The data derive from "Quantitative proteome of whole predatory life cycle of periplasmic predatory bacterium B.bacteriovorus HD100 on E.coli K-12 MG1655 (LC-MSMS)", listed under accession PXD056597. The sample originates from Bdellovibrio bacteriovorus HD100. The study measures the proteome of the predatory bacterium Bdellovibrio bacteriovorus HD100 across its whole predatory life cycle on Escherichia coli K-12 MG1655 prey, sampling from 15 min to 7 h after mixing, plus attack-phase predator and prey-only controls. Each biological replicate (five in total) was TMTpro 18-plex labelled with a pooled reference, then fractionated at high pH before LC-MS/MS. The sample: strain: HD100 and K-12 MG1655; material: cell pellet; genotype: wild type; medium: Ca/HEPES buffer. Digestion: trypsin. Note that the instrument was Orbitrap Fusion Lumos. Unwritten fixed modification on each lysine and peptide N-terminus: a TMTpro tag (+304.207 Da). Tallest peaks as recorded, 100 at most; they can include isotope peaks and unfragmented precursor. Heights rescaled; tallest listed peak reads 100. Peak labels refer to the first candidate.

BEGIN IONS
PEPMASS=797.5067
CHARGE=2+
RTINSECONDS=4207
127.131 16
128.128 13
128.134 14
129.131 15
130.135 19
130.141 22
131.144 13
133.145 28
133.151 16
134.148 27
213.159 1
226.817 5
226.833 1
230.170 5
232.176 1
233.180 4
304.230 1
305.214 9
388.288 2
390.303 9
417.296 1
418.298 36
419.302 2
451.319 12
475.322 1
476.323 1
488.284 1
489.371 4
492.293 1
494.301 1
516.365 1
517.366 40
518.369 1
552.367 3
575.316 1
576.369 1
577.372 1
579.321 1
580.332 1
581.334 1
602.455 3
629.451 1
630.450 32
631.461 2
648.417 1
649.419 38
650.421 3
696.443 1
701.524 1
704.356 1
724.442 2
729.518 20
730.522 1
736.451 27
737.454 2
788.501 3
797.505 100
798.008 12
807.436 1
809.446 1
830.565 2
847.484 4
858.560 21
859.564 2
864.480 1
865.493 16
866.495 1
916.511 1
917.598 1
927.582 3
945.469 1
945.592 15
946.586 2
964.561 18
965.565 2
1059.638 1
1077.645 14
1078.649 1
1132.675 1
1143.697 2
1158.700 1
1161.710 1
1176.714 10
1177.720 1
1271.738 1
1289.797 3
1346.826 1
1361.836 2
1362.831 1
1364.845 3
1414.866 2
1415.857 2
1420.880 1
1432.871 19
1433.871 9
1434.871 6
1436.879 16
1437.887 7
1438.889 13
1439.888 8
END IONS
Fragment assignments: 451.32 = y1 +K | 552.37 = y2 +T | 649.42 = y3 +P | 736.45 = y4 +S | 865.49 = y5 +E | 964.56 = y6 +V | 1077.65 = y7 +I | 1176.71 = y8 +V | 418.30 = b1 +L | 517.37 = b2 +V | 630.45 = b3 +I | 729.52 = b4 +V | 858.56 = b5 +E | 945.59 = b6 +S | 1143.70 = b8 +PT | 847.48 = y5-H2O | 1059.64 = y7-H2O | 1158.70 = y8-H2O | 927.58 = b6-H2O | 390.30 = a1 | 489.37 = a2 | 602.46 = a3 | 701.52 = a4 | 830.57 = a5 | 917.60 = a6 | 788.50 = prec-H2O^2+ | 797.51 = prec^2+ | 213.16 = internal VI | 305.21 = tag ion | 127.13 = reporter | 128.13 = reporter | 128.13 = reporter | 129.13 = reporter | 130.14 = reporter | 130.14 = reporter | 131.14 = reporter | 133.15 = reporter | 133.15 = reporter | 134.15 = reporter | 419.30 = b1 M+1 | 518.37 = b2 M+1 | 650.42 = y3 M+1 | 730.52 = b4 M+1 | 737.45 = y4 M+1 | 798.01 = prec^2+ M+1 | 859.56 = b5 M+1 | 866.50 = y5 M+1 | 965.57 = y6 M+1 | 1078.65 = y7 M+1 | 1177.72 = y8 M+1
Peptide call: LVIVESPTK, probability 99%
PTMs: only the fixed ones
Formula: C61[13C]14H130N12[15N]4O20
Theoretical neutral mass: 1592.9998 Da
Precursor error: -0.6 ppm
Bond coverage: 8 of 8
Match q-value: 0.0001
Source protein: DNA topoisomerase 1 (topA, Q6MP96)
Position in protein: 13-21
Taxon: Bdellovibrio bacteriovorus
Measured neutral mass: 1592.999 Da
Residues whose order the peaks leave open: none